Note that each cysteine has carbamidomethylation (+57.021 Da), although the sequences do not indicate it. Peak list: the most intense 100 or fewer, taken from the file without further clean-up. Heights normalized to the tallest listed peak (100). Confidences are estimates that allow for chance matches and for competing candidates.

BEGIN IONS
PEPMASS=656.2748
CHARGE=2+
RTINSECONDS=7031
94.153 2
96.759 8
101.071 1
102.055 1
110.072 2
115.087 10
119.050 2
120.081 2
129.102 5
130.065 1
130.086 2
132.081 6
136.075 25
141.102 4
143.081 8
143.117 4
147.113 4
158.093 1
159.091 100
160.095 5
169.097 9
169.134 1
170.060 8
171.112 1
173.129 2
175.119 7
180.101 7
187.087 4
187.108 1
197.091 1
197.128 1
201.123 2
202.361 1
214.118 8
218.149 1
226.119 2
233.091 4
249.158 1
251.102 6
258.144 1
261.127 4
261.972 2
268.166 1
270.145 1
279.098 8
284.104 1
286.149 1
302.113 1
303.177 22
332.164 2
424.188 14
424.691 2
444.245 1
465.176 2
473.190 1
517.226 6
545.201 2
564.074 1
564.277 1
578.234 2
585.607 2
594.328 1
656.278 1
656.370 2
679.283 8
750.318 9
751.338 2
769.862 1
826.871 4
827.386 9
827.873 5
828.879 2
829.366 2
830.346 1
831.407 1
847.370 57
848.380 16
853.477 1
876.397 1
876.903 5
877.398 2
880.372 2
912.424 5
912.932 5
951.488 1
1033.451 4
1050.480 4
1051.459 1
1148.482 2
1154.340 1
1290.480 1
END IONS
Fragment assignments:
* 159.091 = immonium W
* 847.370 = y7
* 136.075 = immonium Y
* 303.177 = y2
* 848.380 = y7 13C
* 424.188 = y7²⁺
* 169.097 = int(PA)
* 750.318 = y6
* 279.098 = b2
* 679.283 = y5
* 175.119 = y1
* 517.226 = y8²⁺
* 251.102 = a2
* 160.095 = immonium W 13C
* 141.102 = int(PA-CO)
* 1033.451 = y8
* 465.176 = b3
* 578.234 = y4
* 424.691 = y7²⁺ 13C
* 829.366 = y7-H2O
* 545.201 = int(PATCD)
* 1148.482 = y9
* 286.149 = y2-NH3
* 830.346 = y7-NH3
* 302.113 = int(DW)
* 270.145 = int(PAT)
* 656.278 = precursor²⁺
* 101.071 = immonium Q
* 158.093 = y1-NH3
Candidates, best first:
#1 YDWPATCDQR	almost certain, 99%
Calculated mass: 1310.5350 Da | Mass error: +0.0 ppm | Intensity explained: 64% | Cleavages seen: 8 of 9 | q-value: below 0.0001 | Precursor neutral mass: 1310.535 Da | Order not fixed by the main ion series: C7-D8

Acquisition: This sample is of Trichoplax sp. H2 origin. Recorded for this sample: material: whole animals. The protease here was trypsin. Peptides were fragmented with HCD and the spectra were recorded on Q Exactive.